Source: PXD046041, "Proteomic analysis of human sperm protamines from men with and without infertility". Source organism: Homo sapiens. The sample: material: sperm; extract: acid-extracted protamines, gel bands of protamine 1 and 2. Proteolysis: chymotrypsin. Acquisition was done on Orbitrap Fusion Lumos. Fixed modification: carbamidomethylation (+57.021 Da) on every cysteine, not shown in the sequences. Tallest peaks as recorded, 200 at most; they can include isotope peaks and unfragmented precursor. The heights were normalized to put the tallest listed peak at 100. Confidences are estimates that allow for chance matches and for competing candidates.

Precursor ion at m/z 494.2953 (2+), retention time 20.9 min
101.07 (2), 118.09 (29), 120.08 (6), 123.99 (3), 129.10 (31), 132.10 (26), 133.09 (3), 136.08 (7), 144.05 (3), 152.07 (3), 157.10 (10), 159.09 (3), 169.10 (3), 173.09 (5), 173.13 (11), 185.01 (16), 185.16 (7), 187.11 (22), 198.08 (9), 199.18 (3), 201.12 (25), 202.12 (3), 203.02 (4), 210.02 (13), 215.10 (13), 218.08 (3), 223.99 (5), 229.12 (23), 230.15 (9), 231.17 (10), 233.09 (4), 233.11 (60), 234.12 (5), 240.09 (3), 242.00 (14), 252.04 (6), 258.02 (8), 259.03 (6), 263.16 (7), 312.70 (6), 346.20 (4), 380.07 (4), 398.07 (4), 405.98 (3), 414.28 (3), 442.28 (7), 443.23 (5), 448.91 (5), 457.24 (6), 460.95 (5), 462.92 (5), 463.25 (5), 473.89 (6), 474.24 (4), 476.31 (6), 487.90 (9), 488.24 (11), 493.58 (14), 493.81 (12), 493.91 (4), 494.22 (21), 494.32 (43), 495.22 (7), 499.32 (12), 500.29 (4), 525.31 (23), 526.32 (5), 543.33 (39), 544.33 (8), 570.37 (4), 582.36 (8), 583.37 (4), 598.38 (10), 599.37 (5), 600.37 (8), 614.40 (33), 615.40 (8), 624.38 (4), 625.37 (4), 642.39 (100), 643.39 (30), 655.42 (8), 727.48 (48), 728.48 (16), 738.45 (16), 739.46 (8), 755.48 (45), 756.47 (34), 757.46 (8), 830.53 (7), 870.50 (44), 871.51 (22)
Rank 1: RSVVTVIDV (almost certain, 99%)
Mods: none
Molecular formula: C43H78N12O14
Mass error: +0.0 ppm
Intensity explained: 59%
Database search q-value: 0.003
Species: Homo sapiens
Peptide ends: one end was not made by the enzyme
Order not fixed by the main ion series: R1-V4
Matched peaks: [(642.39, "b6+"), (233.11, "y2+"), (727.48, "a7+"), (755.48, "b7+"), (870.50, "b8+"), (543.33, "b5+"), (756.47, "b7+ isotope"), (614.40, "a6+"), (643.39, "b6+ isotope"), (118.09, "y1+"), (201.12, "int(VT)"), (229.12, "int(ID)"), (525.31, "b5-H2O+"), (187.11, "int(SV)"), (871.51, "b8+ isotope"), (738.45, "b7-NH3+"), (728.48, "a7+ isotope"), (215.10, "y2-H2O+"), (173.13, "int(VT-CO)"), (615.40, "a6+ isotope"), (544.33, "b5+ isotope"), (739.46, "b7-NH3+ isotope"), (442.28, "b4+"), (263.16, "b5-H2O++"), (312.70, "b6-H2O++"), (526.32, "b5-H2O+ isotope"), (234.12, "y2+ isotope"), (625.37, "b6-NH3+"), (624.38, "b6-H2O+"), (346.20, "y3+"), (169.10, "int(SV-H2O)"), (414.28, "a4+")]